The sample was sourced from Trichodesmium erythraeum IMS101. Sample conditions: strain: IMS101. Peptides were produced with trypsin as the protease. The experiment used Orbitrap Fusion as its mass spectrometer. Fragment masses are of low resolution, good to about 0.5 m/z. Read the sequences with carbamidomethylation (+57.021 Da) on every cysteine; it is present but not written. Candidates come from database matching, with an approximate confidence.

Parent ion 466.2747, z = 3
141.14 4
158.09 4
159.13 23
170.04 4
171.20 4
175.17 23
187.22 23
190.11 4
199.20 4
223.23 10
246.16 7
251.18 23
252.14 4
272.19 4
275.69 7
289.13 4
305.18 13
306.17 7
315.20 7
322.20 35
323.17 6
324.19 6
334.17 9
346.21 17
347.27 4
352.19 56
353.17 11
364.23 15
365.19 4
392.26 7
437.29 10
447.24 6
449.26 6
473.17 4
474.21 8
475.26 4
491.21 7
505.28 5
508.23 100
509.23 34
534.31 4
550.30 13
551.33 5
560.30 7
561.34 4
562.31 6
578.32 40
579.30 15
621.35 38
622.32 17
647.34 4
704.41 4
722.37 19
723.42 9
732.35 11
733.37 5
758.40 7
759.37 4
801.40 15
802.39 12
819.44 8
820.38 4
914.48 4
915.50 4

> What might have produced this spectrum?
TLHLLPTLWFR (99%)

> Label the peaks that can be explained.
[(175.17, "y1"), (322.20, "y2"), (508.23, "y3"), (621.35, "y4"), (722.37, "y5"), (819.44, "y6"), (352.19, "b3"), (578.32, "b5"), (158.09, "y1-NH3"), (305.18, "y2-NH3"), (491.21, "y3-NH3"), (704.41, "y5-H2O"), (801.40, "y6-H2O"), (914.48, "y7-H2O"), (334.17, "b3-H2O"), (447.24, "b4-H2O"), (560.30, "b5-H2O"), (758.40, "b7-H2O"), (187.22, "a2"), (437.29, "a4"), (159.13, "immonium W"), (353.17, "b3 13C"), (509.23, "y3 13C"), (579.30, "b5 13C"), (622.32, "y4 13C"), (723.42, "y5 13C"), (759.37, "b7-H2O 13C"), (820.38, "y6 13C")]

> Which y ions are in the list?
y1, y2, y3, y4, y5 and y6.

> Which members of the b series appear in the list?
b3 and b5.

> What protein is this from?
Uncharacterized protein (Tery_1943, Q113X7), residues 205 to 215.